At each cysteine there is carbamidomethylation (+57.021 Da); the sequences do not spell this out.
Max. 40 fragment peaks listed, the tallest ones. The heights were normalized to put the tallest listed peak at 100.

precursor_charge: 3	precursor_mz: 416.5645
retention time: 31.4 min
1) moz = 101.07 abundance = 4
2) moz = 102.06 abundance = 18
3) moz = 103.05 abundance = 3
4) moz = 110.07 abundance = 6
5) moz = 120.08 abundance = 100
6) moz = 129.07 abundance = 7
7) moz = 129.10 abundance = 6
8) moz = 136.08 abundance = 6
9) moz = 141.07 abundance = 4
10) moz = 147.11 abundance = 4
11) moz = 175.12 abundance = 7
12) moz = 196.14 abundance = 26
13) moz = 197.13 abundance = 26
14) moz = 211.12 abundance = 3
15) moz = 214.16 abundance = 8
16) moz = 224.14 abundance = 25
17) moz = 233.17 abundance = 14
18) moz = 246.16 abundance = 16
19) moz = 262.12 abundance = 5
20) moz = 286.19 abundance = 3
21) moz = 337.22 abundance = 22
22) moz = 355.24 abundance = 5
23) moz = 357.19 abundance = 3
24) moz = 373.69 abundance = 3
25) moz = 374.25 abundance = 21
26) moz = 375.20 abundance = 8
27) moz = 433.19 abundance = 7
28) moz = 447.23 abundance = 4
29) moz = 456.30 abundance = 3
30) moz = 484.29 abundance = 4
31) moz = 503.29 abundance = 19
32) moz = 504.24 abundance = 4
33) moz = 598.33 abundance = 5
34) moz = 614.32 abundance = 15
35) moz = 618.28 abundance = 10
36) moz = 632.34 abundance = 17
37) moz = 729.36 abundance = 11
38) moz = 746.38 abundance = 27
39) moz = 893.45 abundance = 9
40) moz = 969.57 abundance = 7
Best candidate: QLIFNEEARK (toss-up); else QLLFNEEARK (toss-up)
Explained peaks, taking the likeliest candidate: 101.07 a1; 102.06 immonium E; 120.08 immonium F; 129.10 y1-H2O; 147.11 y1; 214.16 a2; 224.14 b2-H2O; 262.12 int. FN; 286.19 y2-NH3; 337.22 b3-H2O; 355.24 b3; 357.19 int. EAR; 373.69 y6^2; 374.25 y3; 447.23 y7^2; 484.29 b4-H2O; 503.29 y4; 598.33 b5-H2O; 614.32 y5-H2O; 632.34 y5; 729.36 y6-NH3; 746.38 y6; 893.45 y7

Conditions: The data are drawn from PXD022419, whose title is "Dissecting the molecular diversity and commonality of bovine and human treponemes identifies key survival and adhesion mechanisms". Sample details: material: cell pellet. Enzyme used for proteolysis: trypsin. The spectra were recorded on Q Exactive.